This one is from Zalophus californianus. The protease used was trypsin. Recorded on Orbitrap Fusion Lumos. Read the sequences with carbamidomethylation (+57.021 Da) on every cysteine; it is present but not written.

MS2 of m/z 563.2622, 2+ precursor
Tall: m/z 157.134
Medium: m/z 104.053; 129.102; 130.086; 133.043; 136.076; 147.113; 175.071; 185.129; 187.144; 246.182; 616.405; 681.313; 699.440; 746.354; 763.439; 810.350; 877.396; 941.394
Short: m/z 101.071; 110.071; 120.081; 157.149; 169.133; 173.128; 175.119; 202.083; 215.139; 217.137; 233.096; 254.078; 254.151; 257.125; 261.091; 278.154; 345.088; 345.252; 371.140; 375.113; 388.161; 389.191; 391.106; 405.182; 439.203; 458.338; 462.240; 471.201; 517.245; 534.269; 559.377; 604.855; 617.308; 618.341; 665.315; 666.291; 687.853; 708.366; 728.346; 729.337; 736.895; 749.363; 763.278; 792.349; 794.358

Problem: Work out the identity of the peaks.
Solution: 147.11 (y1), 278.15 (y2), 534.27 (y4), 681.31 (y5), 810.35 (y6), 941.39 (y7), 471.20 (y7(2+)), 185.13 (b2), 129.10 (y1-H2O), 130.09 (y1-NH3), 389.19 (y3-NH3), 517.25 (y4-NH3), 617.31 (y5-CH4SO), 746.35 (y6-CH4SO), 792.35 (y6-H2O), 877.40 (y7-CH4SO), 439.20 (y7-CH4SO(2+)), 157.13 (a2), 101.07 (imm(Q)), 104.05 (imm(M))

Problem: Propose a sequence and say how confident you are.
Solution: ALMEM[+15.9949]QQMK
Probability correct: 85%
Lower-ranked matches: ALM[+15.9949]EMQQMK, 5%

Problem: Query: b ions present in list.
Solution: b2.

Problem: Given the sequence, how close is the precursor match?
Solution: Since the calculated m/z is 563.2587, the error works out to +6.2 ppm.

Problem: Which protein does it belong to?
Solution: Fibrinogen alpha chain (FGA, A0A6J2DLB9), residues 250 to 258.